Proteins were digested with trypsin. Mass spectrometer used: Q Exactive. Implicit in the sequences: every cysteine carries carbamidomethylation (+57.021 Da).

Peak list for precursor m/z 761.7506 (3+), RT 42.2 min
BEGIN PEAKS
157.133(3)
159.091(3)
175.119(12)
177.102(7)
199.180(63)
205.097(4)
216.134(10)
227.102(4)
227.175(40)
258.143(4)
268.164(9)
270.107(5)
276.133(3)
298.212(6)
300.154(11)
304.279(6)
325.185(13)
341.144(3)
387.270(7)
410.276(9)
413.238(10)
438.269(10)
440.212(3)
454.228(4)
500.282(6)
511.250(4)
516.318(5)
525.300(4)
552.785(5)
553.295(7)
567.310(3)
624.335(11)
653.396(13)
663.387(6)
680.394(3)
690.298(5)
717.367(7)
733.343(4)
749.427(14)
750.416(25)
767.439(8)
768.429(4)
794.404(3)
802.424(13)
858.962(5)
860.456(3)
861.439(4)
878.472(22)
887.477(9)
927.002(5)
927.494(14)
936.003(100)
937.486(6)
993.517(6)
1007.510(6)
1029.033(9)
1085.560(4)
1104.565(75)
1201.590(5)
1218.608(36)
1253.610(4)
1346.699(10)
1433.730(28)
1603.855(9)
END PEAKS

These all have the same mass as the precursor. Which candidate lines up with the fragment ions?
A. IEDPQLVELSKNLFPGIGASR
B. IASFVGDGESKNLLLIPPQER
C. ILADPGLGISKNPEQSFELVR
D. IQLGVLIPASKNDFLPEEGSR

C

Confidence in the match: 0.99
Peak labels: 175.119 y1, 199.180 a2, 216.134 SK internal, 227.102 PE internal, 227.175 b2, 258.143 GIS internal, 268.164 PGL internal, 270.107 DPG internal, 298.212 b3, 300.154 LAD internal, 325.185 PGLG internal, 341.144 NPE internal, 387.270 y3, 413.238 b4, 438.269 PGLGI internal, 516.318 y4, 525.300 PGLGIS internal, 552.785 y9^2, 567.310 b6, 663.387 y5, 680.394 b7, 717.367 y12^2, 750.416 y6, 802.424 y14^2, 858.962 y15^2, 860.456 y7-H2O, 861.439 y7-NH3, 878.472 y7, 887.477 y16^2, 927.002 y17-H2O^2, 927.494 y17-NH3^2, 936.003 y17^2, 993.517 y18^2, 1007.510 y8, 1029.033 y19^2, 1104.565 y9, 1201.590 y10-NH3, 1218.608 y10, 1346.699 y11, 1433.730 y12, 1603.855 y14